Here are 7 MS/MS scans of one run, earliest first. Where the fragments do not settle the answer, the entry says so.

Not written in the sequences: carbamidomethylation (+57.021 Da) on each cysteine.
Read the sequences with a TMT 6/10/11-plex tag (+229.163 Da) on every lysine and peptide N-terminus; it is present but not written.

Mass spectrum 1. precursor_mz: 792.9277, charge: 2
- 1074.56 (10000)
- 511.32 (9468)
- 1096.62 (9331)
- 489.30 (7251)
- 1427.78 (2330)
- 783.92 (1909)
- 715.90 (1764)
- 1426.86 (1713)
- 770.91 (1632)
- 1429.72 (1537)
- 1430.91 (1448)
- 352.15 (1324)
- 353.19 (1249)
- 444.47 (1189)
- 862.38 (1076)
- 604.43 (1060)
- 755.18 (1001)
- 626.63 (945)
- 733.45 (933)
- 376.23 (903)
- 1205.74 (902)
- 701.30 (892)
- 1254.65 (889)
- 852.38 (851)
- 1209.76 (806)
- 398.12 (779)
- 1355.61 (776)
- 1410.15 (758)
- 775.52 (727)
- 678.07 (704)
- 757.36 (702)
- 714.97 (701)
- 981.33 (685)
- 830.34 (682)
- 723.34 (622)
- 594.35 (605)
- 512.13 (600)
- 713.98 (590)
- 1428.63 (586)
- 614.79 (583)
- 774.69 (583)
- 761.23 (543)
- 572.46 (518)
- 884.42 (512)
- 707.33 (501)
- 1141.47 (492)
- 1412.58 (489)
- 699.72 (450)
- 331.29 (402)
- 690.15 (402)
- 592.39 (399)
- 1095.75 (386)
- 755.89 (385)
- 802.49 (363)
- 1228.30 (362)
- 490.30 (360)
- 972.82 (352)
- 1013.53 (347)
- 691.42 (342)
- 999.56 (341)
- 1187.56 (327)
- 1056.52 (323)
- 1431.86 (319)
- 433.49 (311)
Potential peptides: {"TIQEEEDIK plus a sodium ion in place of a proton (+21.982 Da), site not determined": 0.90}
Measured neutral mass: 1583.841 Da
Peak assignments: 376.23 y1; 489.30 y2; 604.43 y3; 733.45 y4; 862.38 y5; 1013.53 y6; 1141.47 y7; 1254.65 y8; 331.29 b1; 444.47 b2; 572.46 b3; 723.34 b4; 852.38 b5; 981.33 b6; 1096.62 b7; 1209.76 b8; 783.92 prec-H2O^2; 490.30 y2 13C

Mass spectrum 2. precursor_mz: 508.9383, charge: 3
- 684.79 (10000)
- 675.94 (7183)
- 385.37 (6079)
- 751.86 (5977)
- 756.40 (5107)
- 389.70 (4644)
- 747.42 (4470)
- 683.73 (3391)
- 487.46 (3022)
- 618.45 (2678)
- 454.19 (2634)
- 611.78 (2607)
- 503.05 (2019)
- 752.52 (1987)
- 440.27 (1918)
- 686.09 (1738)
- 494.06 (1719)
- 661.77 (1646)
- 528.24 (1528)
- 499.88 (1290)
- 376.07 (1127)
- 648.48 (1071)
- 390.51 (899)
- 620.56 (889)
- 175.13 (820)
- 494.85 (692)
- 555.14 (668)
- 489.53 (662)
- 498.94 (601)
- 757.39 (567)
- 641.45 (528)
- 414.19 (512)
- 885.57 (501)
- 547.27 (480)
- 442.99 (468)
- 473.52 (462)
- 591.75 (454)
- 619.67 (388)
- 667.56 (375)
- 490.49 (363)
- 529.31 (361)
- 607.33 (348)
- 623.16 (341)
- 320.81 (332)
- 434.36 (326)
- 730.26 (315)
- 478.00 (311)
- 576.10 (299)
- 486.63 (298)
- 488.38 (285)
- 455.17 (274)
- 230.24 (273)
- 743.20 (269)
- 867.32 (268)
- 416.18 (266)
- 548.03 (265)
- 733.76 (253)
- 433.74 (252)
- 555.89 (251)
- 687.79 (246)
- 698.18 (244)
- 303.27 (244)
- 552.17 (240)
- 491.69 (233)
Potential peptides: {"LANIDEAMLQR + a sodium ion in place of a proton (+21.982 Da) (site open)": 0.90}
Measured neutral mass: 1523.793 Da
Peak assignments: 175.13 y1; 303.27 y2; 416.18 y3; 618.45 y5; 385.37 y6^2; 591.75 y10^2; 414.19 b2; 528.24 b3; 641.45 b4; 756.40 b5; 454.19 b6^2; 611.78 b9^2; 675.94 b10^2; 376.07 y6-H2O^2; 503.05 prec-H2O^3; 757.39 b5 13C

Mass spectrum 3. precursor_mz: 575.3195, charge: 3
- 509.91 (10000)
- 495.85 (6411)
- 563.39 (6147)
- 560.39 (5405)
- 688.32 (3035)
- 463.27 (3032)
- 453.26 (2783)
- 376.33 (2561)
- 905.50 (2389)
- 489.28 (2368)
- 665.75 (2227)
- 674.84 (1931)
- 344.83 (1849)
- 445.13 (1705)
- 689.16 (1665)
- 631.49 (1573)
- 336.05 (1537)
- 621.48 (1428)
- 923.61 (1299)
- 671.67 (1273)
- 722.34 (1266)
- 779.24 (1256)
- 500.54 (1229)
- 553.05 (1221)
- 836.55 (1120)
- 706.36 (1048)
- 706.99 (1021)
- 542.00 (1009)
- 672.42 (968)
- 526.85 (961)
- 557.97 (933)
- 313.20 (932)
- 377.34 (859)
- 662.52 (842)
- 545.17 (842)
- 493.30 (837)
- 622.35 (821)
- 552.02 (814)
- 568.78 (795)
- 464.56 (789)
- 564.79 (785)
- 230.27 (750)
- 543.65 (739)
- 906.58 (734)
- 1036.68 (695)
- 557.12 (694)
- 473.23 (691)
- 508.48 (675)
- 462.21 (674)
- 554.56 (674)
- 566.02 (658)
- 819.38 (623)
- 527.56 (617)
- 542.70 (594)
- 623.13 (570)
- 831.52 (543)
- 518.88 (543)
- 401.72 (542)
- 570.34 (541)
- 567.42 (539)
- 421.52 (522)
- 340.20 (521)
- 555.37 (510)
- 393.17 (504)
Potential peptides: {"FMITGGSLQD(-h2o)SK": 0.80, "FMITGGSLQDS(-h2o)K": 0.10}
The fragments leave the site open.
Measured neutral mass: 1722.937 Da
Peak assignments, taking the likeliest candidate: 376.33 y1; 463.27 y2; 560.39 y3; 688.32 y4; 344.83 y4^2; 445.13 y6^2; 473.23 y7^2; 508.48 b2; 621.48 b3; 722.34 b4; 836.55 b6; 923.61 b7; 462.21 b7^2; 1036.68 b8; 518.88 b8^2; 631.49 b10^2; 905.50 b7-H2O; 453.26 b7-H2O^2; 509.91 b8-H2O^2; 674.84 b11^2 or y11^2; 689.16 y4 13C; 906.58 b7-H2O 13C

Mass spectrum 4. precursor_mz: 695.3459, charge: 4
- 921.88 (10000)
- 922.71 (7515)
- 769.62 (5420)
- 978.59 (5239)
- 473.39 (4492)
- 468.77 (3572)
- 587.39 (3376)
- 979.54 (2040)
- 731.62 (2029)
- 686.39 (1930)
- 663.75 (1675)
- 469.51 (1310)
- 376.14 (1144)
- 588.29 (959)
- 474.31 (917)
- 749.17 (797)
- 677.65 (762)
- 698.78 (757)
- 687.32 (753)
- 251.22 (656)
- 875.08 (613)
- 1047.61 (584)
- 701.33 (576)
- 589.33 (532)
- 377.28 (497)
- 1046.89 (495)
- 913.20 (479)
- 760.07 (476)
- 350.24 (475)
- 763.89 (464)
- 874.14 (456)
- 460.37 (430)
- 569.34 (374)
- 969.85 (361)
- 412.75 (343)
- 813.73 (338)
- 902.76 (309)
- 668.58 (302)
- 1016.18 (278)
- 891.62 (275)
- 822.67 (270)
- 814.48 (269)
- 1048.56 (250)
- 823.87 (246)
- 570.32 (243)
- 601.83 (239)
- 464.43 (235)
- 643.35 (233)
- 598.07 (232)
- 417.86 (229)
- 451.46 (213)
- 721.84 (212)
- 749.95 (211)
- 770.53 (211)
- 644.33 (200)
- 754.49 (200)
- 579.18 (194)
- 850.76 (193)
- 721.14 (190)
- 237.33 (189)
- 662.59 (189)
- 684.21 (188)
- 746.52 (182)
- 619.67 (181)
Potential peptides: {"FVLCPECENPETDLHVNPK with a sodium ion in place of a proton (+21.982 Da) (unlocalised)": 0.90}
Measured neutral mass: 2777.354 Da
Peak assignments: 376.14 y1; 473.39 y2; 587.39 y3; 686.39 y4; 468.77 y6^2; 921.88 b13^2; 978.59 b14^2; 1046.89 b15^2; 569.34 y3-H2O; 474.31 y2 13C; 588.29 y3 13C; 687.32 y4 13C

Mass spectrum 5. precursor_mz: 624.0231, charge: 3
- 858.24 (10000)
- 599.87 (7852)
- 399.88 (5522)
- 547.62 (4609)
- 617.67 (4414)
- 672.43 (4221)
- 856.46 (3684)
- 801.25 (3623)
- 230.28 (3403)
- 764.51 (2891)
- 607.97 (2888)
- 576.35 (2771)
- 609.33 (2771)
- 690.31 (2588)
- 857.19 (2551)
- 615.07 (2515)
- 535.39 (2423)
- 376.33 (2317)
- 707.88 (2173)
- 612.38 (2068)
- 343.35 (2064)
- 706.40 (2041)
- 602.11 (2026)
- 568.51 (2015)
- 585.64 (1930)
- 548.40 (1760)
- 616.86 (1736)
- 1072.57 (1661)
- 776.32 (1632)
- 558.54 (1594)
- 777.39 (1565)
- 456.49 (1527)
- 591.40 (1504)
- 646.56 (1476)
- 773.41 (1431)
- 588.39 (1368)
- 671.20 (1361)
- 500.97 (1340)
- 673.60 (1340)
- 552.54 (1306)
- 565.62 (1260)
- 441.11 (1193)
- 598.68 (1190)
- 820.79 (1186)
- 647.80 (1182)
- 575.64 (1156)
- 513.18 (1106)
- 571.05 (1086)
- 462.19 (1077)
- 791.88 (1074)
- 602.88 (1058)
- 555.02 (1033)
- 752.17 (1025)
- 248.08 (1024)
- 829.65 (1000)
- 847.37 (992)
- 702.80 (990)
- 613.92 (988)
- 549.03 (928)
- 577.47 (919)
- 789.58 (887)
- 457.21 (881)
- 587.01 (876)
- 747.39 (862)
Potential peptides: {"LISEEGVDSLTVK plus a sodium ion in place of a proton (+21.982 Da), site not determined": 0.90}
Measured neutral mass: 1869.047 Da
Peak assignments: 376.33 y1; 576.35 y3; 776.32 y5; 535.39 y8^2; 599.87 y9^2; 707.88 y11^2; 764.51 y12^2; 343.35 b1; 672.43 b4; 801.25 b5; 858.24 b6; 547.62 b8^2; 457.21 y6^2 or y2-H2O; 577.47 y3 13C; 673.60 b4 13C

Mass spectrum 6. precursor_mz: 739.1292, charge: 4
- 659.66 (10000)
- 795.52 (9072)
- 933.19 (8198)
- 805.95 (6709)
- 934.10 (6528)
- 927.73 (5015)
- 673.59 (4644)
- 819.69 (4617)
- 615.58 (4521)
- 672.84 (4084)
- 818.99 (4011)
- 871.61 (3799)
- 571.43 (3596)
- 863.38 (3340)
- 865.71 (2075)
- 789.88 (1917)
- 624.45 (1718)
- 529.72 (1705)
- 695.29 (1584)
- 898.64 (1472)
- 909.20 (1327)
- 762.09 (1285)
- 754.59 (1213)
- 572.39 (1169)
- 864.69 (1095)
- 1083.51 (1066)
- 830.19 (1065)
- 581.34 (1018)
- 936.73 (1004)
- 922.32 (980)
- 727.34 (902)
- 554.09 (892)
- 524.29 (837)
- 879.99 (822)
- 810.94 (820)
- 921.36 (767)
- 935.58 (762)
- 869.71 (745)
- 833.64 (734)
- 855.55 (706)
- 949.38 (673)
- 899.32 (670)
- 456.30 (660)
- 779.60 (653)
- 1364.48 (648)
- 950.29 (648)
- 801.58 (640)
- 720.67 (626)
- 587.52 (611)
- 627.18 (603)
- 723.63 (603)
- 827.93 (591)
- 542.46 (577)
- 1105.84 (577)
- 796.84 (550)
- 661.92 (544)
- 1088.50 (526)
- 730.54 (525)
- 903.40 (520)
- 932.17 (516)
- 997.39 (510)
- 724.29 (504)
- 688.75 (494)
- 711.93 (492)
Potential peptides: {"IIDKEGDDYEVLPNSNFYVSR with a sodium ion in place of a proton (+21.982 Da); the site is not settled": 0.25, "IIDKEGDDYEVIPNSNFYVSR and a sodium ion in place of a proton (+21.982 Da), position not fixed by the fragments": 0.10, "other": 0.65}
Mass alone cannot separate the I and L versions.
Measured neutral mass: 2952.488 Da
Peak assignments, taking the likeliest candidate: 524.29 y4; 1083.51 y9; 542.46 y9^2; 863.38 y14^2; 795.52 y18^3; 456.30 b2; 571.43 b3; 529.72 b5^2; 615.58 b7^2; 672.84 b8^2; 754.59 b9^2; 830.19 b10^2; 572.39 b3 13C

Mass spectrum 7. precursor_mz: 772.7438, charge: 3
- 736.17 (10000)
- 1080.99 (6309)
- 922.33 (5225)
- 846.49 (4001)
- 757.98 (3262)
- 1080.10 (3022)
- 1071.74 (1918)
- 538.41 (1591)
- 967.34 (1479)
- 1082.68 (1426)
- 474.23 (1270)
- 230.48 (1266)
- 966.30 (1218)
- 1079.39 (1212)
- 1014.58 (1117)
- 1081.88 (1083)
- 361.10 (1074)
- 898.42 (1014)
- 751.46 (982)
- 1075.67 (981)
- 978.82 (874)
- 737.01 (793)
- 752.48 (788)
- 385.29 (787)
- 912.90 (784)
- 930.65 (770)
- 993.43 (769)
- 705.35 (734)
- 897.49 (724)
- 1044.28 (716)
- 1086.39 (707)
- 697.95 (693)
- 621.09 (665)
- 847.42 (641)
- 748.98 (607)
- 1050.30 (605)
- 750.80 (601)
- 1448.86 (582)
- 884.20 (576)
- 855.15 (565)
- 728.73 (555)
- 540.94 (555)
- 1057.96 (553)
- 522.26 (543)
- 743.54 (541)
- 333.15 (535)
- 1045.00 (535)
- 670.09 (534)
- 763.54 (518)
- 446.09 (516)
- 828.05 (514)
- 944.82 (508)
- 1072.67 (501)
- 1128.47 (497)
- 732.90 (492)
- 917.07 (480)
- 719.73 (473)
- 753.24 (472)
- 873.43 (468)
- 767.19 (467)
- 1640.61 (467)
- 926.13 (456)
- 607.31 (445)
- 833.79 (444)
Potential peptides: no peptide assigned
Measured neutral mass: 2315.210 Da

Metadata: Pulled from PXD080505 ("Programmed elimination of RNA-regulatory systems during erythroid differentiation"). The study covers Homo sapiens and Mus musculus. The study asks how the CTLH (GID) ubiquitin ligase complex, directed by YPEL5, eliminates RNA-regulatory proteins during late erythropoiesis. These runs are the 12 basic reversed-phase fractions of one TMT-multiplexed proteomics experiment on sorted blood reticulocytes, apparently comparing mice deficient in UBE2H or MAEA (CTLH pathway components) with controls. Sorted reticulocytes lysed in urea, reduced/alkylated, chloroform-methanol precipitated, Trypsin/LysC digested, TMT labeled, pooled, basic pH reversed-phase fractionated (12 fractions), nanoLC on Accucore C18, Orbitrap Lumos/Ascend with FAIMS in SPS-MS3 mode. Proteins were proteolysed with trypsin. Acquired with CID fragmentation. Fragment m/z values are accurate only to about 0.5.